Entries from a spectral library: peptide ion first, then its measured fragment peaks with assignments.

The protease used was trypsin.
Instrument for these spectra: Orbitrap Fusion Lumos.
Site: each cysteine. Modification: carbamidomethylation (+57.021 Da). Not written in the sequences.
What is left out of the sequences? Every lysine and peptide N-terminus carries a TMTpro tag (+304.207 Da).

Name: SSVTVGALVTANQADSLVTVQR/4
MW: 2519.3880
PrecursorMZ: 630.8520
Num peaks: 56
213.09 9
226.08 23
226.81 16
226.83 100
230.17 7
243.96 6
244.09 31
276.22 6
286.15 7 y2-17
305.21 8 intact tag
343.16 21
352.22 11
362.23 9
380.73 17
389.73 11
393.74 50
402.74 20
417.90 14
418.24 34
450.78 15
451.32 19
453.76 16
475.32 39
479.28 9 b2
503.29 24 y4
518.76 6
574.39 53
578.35 15 b3
602.36 39 y5
621.86 25
661.38 20 b4-18
679.39 36 b4
703.43 50
744.40 7
745.30 9
760.45 13 b5-18
786.46 47
787.47 57
802.47 15 y7
804.48 66
805.48 71
835.48 8 b6
890.56 8
899.55 13
900.55 13
906.52 27 b7
917.49 9 y8
917.56 25
918.57 37
988.54 14 y9
1016.63 8
1017.64 8
1019.61 8 b8
1544.46 7
2191.81 9
2339.88 8
Estimated probability: 0.99